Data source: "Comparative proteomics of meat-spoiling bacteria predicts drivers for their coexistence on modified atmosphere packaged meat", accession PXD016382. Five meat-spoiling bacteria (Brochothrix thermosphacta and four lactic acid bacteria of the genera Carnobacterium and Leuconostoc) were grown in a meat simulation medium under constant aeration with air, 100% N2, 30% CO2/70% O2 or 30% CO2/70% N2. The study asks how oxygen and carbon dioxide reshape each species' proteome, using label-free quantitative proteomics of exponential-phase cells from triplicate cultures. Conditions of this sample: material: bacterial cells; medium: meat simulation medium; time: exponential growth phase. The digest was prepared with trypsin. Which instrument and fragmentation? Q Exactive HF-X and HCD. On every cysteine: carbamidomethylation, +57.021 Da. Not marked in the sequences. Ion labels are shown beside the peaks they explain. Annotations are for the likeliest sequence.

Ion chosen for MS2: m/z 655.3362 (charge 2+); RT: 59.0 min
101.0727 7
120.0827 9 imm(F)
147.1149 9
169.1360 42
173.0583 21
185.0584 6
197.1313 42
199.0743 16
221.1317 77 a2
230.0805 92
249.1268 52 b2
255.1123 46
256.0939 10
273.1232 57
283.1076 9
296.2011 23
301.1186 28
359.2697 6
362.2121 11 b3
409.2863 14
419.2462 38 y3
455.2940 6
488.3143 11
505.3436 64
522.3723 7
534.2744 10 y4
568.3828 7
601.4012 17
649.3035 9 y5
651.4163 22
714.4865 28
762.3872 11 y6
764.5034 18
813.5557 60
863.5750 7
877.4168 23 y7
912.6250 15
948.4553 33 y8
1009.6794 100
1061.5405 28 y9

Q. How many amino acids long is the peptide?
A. A total of 11 residues.

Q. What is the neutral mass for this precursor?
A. Subtract 1.00728 from the m/z and multiply the result by 2: 1308.658 Da.

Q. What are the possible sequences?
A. TFLADLDDPFR (confidence 99%)
Likely also present: GDGAPVVIIELVK, 2+, precursor 655.40. Ions: y1 147.11, b2 173.06, b3 230.08, b4 301.12, y3 359.27, y4 488.31, y5 601.40, y6 714.49, y7 813.56, y8 912.63, y9 1009.68